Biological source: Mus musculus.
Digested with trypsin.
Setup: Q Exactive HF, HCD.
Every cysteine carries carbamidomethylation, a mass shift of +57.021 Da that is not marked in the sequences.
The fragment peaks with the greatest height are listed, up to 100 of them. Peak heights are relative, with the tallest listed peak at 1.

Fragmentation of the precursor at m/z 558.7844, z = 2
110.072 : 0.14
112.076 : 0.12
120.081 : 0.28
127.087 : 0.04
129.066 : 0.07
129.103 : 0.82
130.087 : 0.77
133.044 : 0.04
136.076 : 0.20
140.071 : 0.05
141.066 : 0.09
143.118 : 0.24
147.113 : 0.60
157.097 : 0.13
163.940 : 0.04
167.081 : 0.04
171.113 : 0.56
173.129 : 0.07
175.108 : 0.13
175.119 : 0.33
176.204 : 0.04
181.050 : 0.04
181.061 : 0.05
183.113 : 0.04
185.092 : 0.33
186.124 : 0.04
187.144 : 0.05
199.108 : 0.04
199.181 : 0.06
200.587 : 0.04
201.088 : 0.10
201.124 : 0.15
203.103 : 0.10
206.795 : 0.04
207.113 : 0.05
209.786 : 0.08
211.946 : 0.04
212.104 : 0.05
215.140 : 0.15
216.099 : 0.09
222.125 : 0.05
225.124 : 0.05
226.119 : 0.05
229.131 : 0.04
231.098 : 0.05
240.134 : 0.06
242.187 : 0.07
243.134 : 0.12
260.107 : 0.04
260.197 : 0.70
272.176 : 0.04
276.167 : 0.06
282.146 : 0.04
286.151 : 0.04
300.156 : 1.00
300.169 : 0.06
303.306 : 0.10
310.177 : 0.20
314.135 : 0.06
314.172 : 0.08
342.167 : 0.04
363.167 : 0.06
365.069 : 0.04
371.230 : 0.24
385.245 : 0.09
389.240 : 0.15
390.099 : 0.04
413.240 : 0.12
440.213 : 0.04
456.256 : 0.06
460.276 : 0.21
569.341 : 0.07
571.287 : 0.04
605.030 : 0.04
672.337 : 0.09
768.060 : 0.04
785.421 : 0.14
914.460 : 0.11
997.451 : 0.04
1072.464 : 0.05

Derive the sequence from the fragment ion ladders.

Precursor m/z = 558.7844, charge = 2+, neutral mass = 1115.554 Da.

The y ions, taken from the C-terminus, build up from water plus a proton (19.018):
y1 147.113: +128.095 = K
y2 310.177: +163.064 = Y
y4 571.287: +261.110 = tentatively F + N, order unknown
y5 672.337: +101.050 = T
y6 785.421: +113.084 = L/I
y7 914.460: +129.039 = E
From the last y ion to the whole peptide (MH+): 202.10 = possibly T + T

What the steps support is <202.10>ELT<261.110>YK; they leave the rest open. Mass does not tell L from I, so L stands for either.

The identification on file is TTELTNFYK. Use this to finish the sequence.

- TT: calculated 202.095, observed 202.10
- NF: calculated 261.111, observed 261.110
The peptide's calculated mass is 1115.550 Da.

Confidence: confident
Explained peaks: 147.113 (y1); 310.177 (y2); 571.287 (y4); 286.151 (y4^2+); 672.337 (y5); 785.421 (y6); 914.460 (y7); 203.103 (b2); 129.103 (y1-H2O); 130.087 (y1-NH3); 185.092 (b2-H2O); 314.135 (b3-H2O); 175.108 (a2); 363.167 (internal TNF); 120.081 (imm(F)); 136.076 (imm(Y))